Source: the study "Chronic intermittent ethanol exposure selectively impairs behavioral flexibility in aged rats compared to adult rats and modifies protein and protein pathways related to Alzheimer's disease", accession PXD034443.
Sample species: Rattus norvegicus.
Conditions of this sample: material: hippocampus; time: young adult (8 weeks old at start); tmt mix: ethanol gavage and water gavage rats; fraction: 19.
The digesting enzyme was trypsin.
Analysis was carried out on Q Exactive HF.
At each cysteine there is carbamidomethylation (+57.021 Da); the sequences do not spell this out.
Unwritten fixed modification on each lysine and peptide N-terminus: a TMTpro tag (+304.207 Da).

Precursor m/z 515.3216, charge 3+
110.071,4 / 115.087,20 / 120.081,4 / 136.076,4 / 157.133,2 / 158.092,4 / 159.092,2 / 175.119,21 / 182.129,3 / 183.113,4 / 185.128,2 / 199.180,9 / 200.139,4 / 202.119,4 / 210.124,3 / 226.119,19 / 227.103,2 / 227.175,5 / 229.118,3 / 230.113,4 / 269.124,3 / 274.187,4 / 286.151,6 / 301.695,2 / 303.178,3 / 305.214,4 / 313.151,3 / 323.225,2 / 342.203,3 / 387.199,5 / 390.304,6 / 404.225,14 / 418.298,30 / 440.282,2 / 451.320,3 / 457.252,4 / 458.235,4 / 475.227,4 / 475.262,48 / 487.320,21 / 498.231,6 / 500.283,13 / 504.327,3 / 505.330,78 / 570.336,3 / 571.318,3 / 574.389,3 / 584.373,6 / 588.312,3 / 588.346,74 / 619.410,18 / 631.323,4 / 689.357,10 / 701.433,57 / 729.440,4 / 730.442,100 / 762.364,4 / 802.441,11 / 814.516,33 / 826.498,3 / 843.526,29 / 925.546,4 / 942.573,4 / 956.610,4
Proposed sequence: ISPQLLLATQR, probability 0.99
Modifications: only the fixed ones; Theoretical neutral mass: 1542.9418 Da; Precursor error: +0.7 ppm; Backbone bonds with an ion: 10 of 10; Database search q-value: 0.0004; Protein: Metal transporter (Cnnm3, D4ACK7); Organism: Rattus norvegicus
Ions assigned:
110.071,4 [unassigned] / 115.087,20 [unassigned] / 120.081,4 [unassigned] / 136.076,4 [unassigned] / 157.133,2 [LA-CO internal] / 158.092,4 [y1-NH3] / 159.092,2 [unassigned] / 175.119,21 [y1] / 182.129,3 [unassigned] / 183.113,4 [unassigned] / 185.128,2 [LA internal] / 199.180,9 [LL-CO internal] / 200.139,4 [unassigned] / 202.119,4 [TQ-CO internal] / 210.124,3 [unassigned] / 226.119,19 [PQ internal] / 227.103,2 [unassigned] / 227.175,5 [LL internal] / 229.118,3 [unassigned] / 230.113,4 [TQ internal] / 269.124,3 [unassigned] / 274.187,4 [unassigned] / 286.151,6 [y2-NH3] / 301.695,2 [unassigned] / 303.178,3 [y2] / 305.214,4 [tag ion] / 313.151,3 [SPQ internal] / 323.225,2 [unassigned] / 342.203,3 [unassigned] / 387.199,5 [y3-NH3] / 390.304,6 [a1] / 404.225,14 [y3] / 418.298,30 [b1] / 440.282,2 [unassigned] / 451.320,3 [unassigned] / 457.252,4 [y4-H2O] / 458.235,4 [y4-NH3] / 475.227,4 [unassigned] / 475.262,48 [y4] / 487.320,21 [b2-H2O] / 498.231,6 [unassigned] / 500.283,13 [unassigned] / 504.327,3 [unassigned] / 505.330,78 [b2] / 570.336,3 [y5-H2O] / 571.318,3 [y5-NH3] / 574.389,3 [a3] / 584.373,6 [b3-H2O] / 588.312,3 [unassigned] / 588.346,74 [y5] / 619.410,18 [unassigned] / 631.323,4 [unassigned] / 689.357,10 [unassigned] / 701.433,57 [y6] / 729.440,4 [unassigned] / 730.442,100 [b4] / 762.364,4 [unassigned] / 802.441,11 [unassigned] / 814.516,33 [y7] / 826.498,3 [b5-NH3] / 843.526,29 [b5] / 925.546,4 [y8-NH3] / 942.573,4 [y8] / 956.610,4 [b6]